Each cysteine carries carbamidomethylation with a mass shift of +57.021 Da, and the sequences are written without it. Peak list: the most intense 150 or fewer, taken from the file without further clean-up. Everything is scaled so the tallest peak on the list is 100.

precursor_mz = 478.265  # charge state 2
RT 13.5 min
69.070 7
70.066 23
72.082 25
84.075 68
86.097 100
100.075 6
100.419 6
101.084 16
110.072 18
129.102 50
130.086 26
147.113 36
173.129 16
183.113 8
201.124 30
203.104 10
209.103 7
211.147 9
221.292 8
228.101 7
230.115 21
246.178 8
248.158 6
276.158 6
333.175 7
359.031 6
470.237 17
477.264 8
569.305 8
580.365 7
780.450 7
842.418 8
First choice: ISSVVHADK
Conf.: 99%
Elemental formula: C41H70N12O14 | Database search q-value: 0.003 | Protein: ABC transporter, ATP-binding/permease protein (SPD_1902, A0A0H2ZRX9) | Position in protein: 523-531 | Neutral mass: 954.515 Da
Ions assigned: imm V at 72.082 | imm L/I at 86.097 | imm H at 110.072 | y1-H2O at 129.102 | y1-NH3 at 130.086 | y1 at 147.113 | a2 at 173.129 | b2-H2O at 183.113 | b2 at 201.124 | int HA at 209.103 | y3 at 333.175 | y4 at 470.237 | y5 at 569.305

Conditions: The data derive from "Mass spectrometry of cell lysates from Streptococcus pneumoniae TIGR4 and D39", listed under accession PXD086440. Organisms in this study: Streptococcus pneumoniae TIGR4 and Streptococcus pneumoniae D39. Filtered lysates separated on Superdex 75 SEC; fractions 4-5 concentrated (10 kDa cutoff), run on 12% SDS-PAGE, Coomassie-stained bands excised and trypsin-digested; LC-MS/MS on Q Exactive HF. Sample conditions: strain: TIGR4; genotype: wild type; material: cell lysate; extract: size-exclusion fractions 4-5, >10 kDa, SDS-PAGE band. The protease here was trypsin. Source instrument: Q Exactive HF.